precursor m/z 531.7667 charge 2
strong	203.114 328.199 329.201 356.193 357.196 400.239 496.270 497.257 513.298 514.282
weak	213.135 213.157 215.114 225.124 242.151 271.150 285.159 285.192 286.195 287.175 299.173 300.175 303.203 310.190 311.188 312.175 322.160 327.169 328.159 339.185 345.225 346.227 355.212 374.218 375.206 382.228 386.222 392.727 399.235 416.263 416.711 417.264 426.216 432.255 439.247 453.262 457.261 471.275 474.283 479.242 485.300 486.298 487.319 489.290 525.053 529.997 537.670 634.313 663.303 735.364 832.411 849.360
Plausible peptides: {"MVPTSDK[Lactyl]GR": 0.40}
Precursor neutral mass: 1061.519 Da
Labelled peaks: 215.114: y_2-NH3, 300.175: a_3, 416.711: y_7²⁺, 432.255: y_3, 634.313: y_5, 735.364: y_6, 832.411: y_7

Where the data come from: Species: Homo sapiens. Conditions of this sample: strain: HepG2; material: cells; health: hepatoblastoma; genotype: SIRT1 knockout; extract: lysine lactylation peptide enrichment (pan anti-Kla). The digestion used trypsin. Mass spectrometer Q Exactive HF, fragmentation HCD.